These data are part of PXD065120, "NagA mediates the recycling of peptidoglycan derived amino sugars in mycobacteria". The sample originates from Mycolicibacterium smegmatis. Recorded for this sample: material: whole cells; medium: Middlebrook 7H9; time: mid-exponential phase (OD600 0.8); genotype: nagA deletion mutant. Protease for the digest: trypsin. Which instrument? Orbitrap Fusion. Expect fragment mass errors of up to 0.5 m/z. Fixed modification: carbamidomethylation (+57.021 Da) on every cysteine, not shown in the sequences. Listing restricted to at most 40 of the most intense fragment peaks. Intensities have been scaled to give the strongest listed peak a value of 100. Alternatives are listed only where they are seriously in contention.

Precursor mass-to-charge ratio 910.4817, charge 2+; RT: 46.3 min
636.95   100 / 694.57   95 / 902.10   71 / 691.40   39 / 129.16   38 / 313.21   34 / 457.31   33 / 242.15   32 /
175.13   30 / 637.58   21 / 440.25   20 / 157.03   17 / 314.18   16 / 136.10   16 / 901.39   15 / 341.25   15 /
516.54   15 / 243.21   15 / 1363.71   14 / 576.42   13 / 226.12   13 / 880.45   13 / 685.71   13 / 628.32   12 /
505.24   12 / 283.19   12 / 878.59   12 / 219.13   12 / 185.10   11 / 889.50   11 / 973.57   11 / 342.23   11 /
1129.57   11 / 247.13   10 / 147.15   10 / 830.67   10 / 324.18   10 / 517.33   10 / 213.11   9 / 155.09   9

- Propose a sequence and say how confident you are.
  - VFADDLQALRPHPGQR | almost certain

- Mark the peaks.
  157.03: y1-H2O, 175.13: y1, 219.13: a2, 247.13: b2, 440.25: y4-NH3, 457.31: y4, 516.54: y9(2+), 576.42: y5-H2O, 636.95: y11(2+), 691.40: y6, 694.57: y12(2+), 901.39: parent-H2O(2+), 973.57: b9, 1129.57: b10, 1363.71: b12

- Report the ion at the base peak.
  The peak at m/z 636.95 belongs to y11(2+), i.e. the last 11 residues (LQALRPHPGQR), charge 2+.

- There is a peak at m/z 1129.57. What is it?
  m/z 1129.57 = b10; the first 10 residues (VFADDLQALR), charge 1+.

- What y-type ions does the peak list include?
  y1, y4, y6, y9, y11 and y12.